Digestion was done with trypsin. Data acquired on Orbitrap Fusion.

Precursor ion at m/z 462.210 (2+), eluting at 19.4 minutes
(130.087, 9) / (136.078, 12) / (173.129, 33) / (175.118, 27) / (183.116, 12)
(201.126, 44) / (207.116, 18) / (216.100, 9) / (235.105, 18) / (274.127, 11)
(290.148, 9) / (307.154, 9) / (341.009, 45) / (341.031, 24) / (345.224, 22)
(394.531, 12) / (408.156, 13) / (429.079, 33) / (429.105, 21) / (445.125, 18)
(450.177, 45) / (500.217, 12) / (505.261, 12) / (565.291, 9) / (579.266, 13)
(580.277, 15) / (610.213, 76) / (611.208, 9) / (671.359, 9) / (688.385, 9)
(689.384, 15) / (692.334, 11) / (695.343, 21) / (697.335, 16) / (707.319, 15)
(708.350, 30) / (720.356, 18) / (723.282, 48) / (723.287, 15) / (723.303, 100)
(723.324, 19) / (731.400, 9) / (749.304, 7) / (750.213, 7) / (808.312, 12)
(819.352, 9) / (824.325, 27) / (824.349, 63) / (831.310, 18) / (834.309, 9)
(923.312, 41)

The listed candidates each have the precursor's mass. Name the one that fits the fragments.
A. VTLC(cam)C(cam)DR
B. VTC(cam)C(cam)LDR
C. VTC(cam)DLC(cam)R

Pick A, VTLC(cam)C(cam)DR.

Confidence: very high
Fragment ions:
| m/z | ion |
|---|---|
| 175.118 | y1 |
| 290.148 | y2 |
| 450.177 | y3 |
| 610.213 | y4 |
| 723.287 | y5 |
| 824.349 | y6 |
| 201.126 | b2 |
| 749.304 | b6 |
| 183.116 | b2-H2O |
| 173.129 | a2 |